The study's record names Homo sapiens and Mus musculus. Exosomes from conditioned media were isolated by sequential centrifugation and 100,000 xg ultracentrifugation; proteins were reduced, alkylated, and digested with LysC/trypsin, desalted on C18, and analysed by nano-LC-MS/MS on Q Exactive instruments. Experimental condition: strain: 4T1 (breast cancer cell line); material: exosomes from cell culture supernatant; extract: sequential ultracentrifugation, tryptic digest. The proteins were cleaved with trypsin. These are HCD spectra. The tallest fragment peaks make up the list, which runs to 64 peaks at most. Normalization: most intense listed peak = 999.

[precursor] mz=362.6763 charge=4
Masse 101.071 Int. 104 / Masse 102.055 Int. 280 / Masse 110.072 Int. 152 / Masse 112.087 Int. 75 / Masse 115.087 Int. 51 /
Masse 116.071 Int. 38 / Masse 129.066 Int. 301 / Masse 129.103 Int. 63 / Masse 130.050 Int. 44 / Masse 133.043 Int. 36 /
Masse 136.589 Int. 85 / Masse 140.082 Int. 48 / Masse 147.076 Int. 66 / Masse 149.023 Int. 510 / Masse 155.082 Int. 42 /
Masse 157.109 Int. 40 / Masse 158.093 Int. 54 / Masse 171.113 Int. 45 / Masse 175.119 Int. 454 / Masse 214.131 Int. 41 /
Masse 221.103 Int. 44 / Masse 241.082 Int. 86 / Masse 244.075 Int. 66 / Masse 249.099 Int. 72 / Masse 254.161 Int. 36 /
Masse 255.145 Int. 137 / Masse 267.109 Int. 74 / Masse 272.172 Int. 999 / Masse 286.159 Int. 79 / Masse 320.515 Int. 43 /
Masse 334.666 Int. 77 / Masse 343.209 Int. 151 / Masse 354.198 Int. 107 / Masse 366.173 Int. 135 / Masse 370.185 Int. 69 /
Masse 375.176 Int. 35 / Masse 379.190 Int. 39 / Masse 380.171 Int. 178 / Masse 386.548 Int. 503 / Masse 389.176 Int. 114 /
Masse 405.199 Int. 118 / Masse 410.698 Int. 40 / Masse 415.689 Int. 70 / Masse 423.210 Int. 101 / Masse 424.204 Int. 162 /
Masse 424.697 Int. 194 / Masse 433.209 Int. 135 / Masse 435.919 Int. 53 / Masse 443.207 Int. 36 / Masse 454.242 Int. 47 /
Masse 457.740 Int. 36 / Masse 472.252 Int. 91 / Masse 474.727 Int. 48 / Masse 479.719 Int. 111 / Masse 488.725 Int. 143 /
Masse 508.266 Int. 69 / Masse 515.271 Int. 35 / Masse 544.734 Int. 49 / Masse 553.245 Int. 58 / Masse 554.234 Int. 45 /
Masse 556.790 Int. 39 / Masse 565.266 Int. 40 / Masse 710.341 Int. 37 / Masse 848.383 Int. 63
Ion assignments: 175.119 y1 +R, 272.172 y2 +P, 136.589 y2^2, 343.209 y3 +A, 472.252 y4 +E, 267.109 b2 +EH, 423.210 b3 +R, 389.176 b6^2 +PPC[Carbamidomethyl], 848.383 b7 +A, 424.697 b7^2, 488.725 b8^2 +Q, 553.245 b9^2 +E, 157.109 y1-H2O, 158.093 y1-NH3, 254.161 y2-H2O, 255.145 y2-NH3, 454.242 y4-H2O, 249.099 b2-H2O, 405.199 b3-H2O, 380.171 b6-H2O^2, 415.689 b7-H2O^2, 479.719 b8-H2O^2, 544.734 b9-NH3^2, 102.055 a1, 101.071 immonium Q, 110.072 immonium H, 112.087 immonium R-NH3, 133.043 immonium C(cam)
Suggested sequence: EHRPPC[Carbamidomethyl]AQEAPR
Estimated confidence: 99%
Mass error: -1.7 ppm; Explained intensity: 55%; Bond coverage: 8 of 11; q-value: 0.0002; Organism: Mus musculus